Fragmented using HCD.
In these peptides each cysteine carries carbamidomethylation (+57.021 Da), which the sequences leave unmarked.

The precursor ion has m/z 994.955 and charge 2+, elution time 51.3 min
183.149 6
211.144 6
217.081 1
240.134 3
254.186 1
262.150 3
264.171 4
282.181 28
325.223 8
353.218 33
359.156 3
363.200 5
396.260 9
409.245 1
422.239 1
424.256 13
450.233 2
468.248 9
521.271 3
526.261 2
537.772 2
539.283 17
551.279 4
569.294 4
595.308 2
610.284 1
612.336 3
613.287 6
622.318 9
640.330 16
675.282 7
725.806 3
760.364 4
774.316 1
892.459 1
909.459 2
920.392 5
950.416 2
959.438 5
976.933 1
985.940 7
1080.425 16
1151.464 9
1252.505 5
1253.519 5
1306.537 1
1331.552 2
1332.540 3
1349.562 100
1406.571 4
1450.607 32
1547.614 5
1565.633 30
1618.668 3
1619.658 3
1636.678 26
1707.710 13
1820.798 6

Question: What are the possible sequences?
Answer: APLAADTPTACCFSYTSR
How sure: secure

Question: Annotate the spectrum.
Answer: y11 = 1349.562, b4 = 353.218, y12 = 1450.607, y13 = 1565.633, b3 = 282.181, y14 = 1636.678, b6 = 539.283, b7 = 640.330, y8 = 1080.425, b5 = 424.256, y15 = 1707.710, b7-H2O = 622.318, int PLAAD = 468.248, y9 = 1151.464, a5 = 396.260, a4 = 325.223, prec-H2O++ = 985.940, y11++ = 675.282, int PL = 211.144, y5 = 613.287, y16 = 1820.798, int PL-CO = 183.149, y10 isotope = 1253.519, y10 = 1252.505, y7 = 920.392, y13-H2O = 1547.614, y3 = 363.200, y17++ = 959.438, int PLAADT = 569.294, y6 = 760.364, b3-H2O = 264.171, a7 = 612.336, y11-NH3 = 1332.540, int AADT = 359.156, b6-H2O = 521.271, y14-NH3 = 1619.658, y12++ = 725.806, y2 = 262.150, y14-H2O = 1618.668, b10 = 909.459, y11-H2O = 1331.552, y4 = 526.261, y17-H2O++ = 950.416, y13-H2O++ = 774.316, a3 = 254.186, int DT = 217.081

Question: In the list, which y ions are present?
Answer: y2, y3, y4, y5, y6, y7, y8, y9, y10, y11, y12, y13, y14, y15, y16 and y17.

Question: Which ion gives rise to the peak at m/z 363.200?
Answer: m/z 363.200 represents y3, namely the last 3 residues (TSR), charge 1+.

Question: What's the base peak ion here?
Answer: The m/z 1349.562 peak is y11, meaning the last 11 residues (PTACCFSYTSR), charge 1+.